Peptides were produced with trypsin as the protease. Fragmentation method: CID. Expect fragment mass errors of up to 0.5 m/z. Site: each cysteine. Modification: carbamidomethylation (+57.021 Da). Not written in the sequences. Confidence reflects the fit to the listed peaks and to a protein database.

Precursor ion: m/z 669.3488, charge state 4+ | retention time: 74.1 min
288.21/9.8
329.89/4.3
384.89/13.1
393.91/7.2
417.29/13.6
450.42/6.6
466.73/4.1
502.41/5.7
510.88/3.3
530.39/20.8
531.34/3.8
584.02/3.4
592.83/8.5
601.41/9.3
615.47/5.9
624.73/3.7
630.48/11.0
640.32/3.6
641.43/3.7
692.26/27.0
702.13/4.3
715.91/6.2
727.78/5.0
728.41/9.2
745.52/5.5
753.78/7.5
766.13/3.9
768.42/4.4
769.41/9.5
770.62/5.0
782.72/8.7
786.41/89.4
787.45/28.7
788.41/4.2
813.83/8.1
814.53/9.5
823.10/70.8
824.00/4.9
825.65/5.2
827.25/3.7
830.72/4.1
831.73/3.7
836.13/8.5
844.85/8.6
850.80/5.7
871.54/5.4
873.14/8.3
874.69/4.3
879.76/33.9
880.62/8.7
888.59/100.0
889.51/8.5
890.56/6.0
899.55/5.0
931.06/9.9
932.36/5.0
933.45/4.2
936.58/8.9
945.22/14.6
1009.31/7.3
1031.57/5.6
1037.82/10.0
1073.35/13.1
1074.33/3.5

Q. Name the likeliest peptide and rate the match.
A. VTEPYNDLVKEELNMIQGALELR, probability 99%

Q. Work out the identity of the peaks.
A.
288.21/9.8 [y2]
329.89/4.3 [?]
384.89/13.1 [?]
393.91/7.2 [y7++]
417.29/13.6 [y3]
450.42/6.6 [y8++]
466.73/4.1 [?]
502.41/5.7 [?]
510.88/3.3 [?]
530.39/20.8 [y4]
531.34/3.8 [y4 isotope]
584.02/3.4 [?]
592.83/8.5 [?]
601.41/9.3 [y5]
615.47/5.9 [?]
624.73/3.7 [?]
630.48/11.0 [?]
640.32/3.6 [?]
641.43/3.7 [y6-NH3]
692.26/27.0 [?]
702.13/4.3 [?]
715.91/6.2 [?]
727.78/5.0 [?]
728.41/9.2 [?]
745.52/5.5 [?]
753.78/7.5 [?]
766.13/3.9 [b13++]
768.42/4.4 [?]
769.41/9.5 [y7-NH3]
770.62/5.0 [?]
782.72/8.7 [y20+++]
786.41/89.4 [y7]
787.45/28.7 [y7 isotope]
788.41/4.2 [?]
813.83/8.1 [?]
814.53/9.5 [?]
823.10/70.8 [b14++]
824.00/4.9 [?]
825.65/5.2 [?]
827.25/3.7 [?]
830.72/4.1 [?]
831.73/3.7 [?]
836.13/8.5 [?]
844.85/8.6 [?]
850.80/5.7 [?]
871.54/5.4 [?]
873.14/8.3 [?]
874.69/4.3 [?]
879.76/33.9 [b15-H2O++]
880.62/8.7 [?]
888.59/100.0 [b15++]
889.51/8.5 [?]
890.56/6.0 [?]
899.55/5.0 [y8]
931.06/9.9 [?]
932.36/5.0 [?]
933.45/4.2 [?]
936.58/8.9 [?]
945.22/14.6 [b16++]
1009.31/7.3 [?]
1031.57/5.6 [b9]
1037.82/10.0 [b18++]
1073.35/13.1 [b19++]
1074.33/3.5 [?]

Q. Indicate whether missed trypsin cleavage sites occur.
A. 1 skipped, after K10.

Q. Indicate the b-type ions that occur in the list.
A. b9, b13, b14, b15, b16, b18 and b19.

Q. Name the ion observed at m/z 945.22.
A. m/z 945.22 is identified as b16++, representing the first 16 residues (VTEPYNDLVKEELNMI), charge 2+.